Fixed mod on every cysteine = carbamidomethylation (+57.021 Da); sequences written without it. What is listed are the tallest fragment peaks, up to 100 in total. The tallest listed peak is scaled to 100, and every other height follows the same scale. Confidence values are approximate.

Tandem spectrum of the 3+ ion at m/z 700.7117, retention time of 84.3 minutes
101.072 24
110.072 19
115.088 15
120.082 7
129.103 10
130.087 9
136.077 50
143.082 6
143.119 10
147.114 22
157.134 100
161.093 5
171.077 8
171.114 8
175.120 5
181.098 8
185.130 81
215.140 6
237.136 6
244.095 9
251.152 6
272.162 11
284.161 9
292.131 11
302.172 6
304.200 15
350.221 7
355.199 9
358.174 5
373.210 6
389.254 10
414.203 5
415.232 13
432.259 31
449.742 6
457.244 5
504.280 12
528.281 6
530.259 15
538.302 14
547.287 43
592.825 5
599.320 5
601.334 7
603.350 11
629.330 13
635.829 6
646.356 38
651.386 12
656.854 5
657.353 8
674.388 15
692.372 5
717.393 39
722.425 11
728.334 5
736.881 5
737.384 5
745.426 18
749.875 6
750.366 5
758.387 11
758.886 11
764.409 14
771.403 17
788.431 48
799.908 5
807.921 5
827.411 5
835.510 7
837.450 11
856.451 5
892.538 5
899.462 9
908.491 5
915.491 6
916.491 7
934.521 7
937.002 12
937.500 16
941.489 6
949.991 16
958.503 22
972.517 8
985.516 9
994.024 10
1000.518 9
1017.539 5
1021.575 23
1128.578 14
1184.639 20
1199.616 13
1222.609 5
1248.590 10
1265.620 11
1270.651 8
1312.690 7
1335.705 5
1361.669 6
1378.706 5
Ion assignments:
101.07 → immonium Q
110.07 → immonium H
115.09 → int AA-CO
129.10 → y(1)-H2O
130.09 → y(1)-NH3
136.08 → immonium Y
143.08 → int AA
143.12 → int LG-CO
147.11 → y(1)
157.13 → a(2)
171.11 → int LG
185.13 → b(2)
215.14 → int TL
237.14 → int VH
244.10 → int DGA
251.15 → int HL
272.16 → b(3)
284.16 → int STL-H2O
292.13 → int YQ
302.17 → int STL
304.20 → y(2)
350.22 → int LVH
355.20 → b(4)-H2O
373.21 → b(4)
415.23 → y(4)-NH3
432.26 → y(4)
449.74 → y(9)-H2O++
530.26 → y(5)-NH3
547.29 → y(5)
592.83 → b(11)++
629.33 → y(6)-NH3
646.36 → y(6)
656.85 → b(12)++
657.35 → b(12)++ isotope
692.37 → b(13)++
717.39 → y(7)
722.43 → b(7)
749.88 → y(14)-NH3++
758.39 → y(14)++
758.89 → y(14)++ isotope
771.40 → y(8)-NH3
788.43 → y(8)
807.92 → y(15)++
835.51 → b(8)
892.54 → b(9)
899.46 → y(9)-NH3
916.49 → y(9)
949.99 → y(18)-NH3++
958.50 → y(18)++
985.52 → y(19)-NH3++
994.02 → y(19)++
1021.58 → b(10)
1184.64 → b(11)
1248.59 → y(12)-NH3
1265.62 → y(12)
1312.69 → b(12)
1361.67 → y(13)-NH3
1378.71 → y(13)
Possible identities: {"LASTLVHLGEYQAAVDGAR(cit)K": "99%"}
Modified residues: citrullination on R19
Elemental formula: C92H150N26O30
Theoretical neutral mass: 2099.1011 Da
Explained intensity: 73%
Organism: Homo sapiens
Neutral mass: 2099.113 Da

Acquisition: Source species: Homo sapiens. The sample: material: saliva; clinical group: healthy; fraction: 5. The peptides come from proteins digested with trypsin. Fragmented by HCD.